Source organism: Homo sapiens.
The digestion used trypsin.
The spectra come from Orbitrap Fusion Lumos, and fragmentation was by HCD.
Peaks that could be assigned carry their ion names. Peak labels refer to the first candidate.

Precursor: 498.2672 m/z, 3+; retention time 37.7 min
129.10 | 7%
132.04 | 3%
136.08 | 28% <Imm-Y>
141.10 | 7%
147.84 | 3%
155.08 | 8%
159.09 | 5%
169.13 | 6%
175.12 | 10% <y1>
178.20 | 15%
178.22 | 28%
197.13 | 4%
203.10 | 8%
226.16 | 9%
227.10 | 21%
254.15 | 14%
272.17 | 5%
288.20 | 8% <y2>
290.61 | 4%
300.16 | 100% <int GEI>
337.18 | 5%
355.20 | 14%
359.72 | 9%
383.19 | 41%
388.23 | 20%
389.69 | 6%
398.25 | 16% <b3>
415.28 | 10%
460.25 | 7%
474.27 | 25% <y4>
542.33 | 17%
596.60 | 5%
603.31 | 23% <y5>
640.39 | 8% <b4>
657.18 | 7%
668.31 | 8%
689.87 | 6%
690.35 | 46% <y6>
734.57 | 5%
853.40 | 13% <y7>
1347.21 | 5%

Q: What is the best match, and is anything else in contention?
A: RIQK[GG]YSEGEIR, 99%

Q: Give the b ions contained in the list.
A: b3 and b4.

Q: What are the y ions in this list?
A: y1, y2, y4, y5, y6 and y7.

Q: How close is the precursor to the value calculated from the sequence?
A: The calculated value is m/z 498.2671, and the resulting error is +0.3 ppm.

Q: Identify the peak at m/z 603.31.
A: m/z 603.31 is assigned as y5, that is, the last 5 residues (EGEIR), charge 1+.